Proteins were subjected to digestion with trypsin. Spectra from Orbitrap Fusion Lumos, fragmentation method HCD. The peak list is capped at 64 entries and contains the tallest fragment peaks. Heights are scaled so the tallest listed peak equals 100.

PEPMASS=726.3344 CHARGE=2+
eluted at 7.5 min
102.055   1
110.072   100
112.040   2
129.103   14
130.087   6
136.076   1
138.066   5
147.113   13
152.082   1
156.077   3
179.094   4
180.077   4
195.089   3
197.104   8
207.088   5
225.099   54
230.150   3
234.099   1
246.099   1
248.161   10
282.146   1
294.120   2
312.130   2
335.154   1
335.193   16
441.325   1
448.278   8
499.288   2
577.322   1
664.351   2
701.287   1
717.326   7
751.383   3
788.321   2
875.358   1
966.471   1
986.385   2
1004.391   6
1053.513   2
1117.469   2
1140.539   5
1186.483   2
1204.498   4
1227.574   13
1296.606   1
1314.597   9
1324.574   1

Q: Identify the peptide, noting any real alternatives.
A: HSSSSSQSSEISTK
How sure: high

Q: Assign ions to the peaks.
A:
* 147.11 = y1
* 248.16 = y2
* 335.19 = y3
* 448.28 = y4
* 577.32 = y5
* 664.35 = y6
* 751.38 = y7
* 966.47 = y9
* 1053.51 = y10
* 1140.54 = y11
* 1227.57 = y12
* 1314.60 = y13
* 225.10 = b2
* 312.13 = b3
* 701.29 = b7
* 788.32 = b8
* 875.36 = b9
* 1004.39 = b10
* 1117.47 = b11
* 1204.50 = b12
* 129.10 = y1-H2O
* 130.09 = y1-NH3
* 230.15 = y2-H2O
* 1296.61 = y13-H2O
* 207.09 = b2-H2O
* 294.12 = b3-H2O
* 986.39 = b10-H2O
* 1186.48 = b12-H2O
* 197.10 = a2
* 717.33 = p-H2O++
* 102.06 = immonium E
* 110.07 = immonium H

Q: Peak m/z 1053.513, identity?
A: Ion y10 is the peak at m/z 1053.513: the last 10 residues (SSQSSEISTK), charge 1+.

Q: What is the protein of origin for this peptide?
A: Integrin beta-1-binding protein 1 (ITGB1BP1, O14713), residues 9 to 22.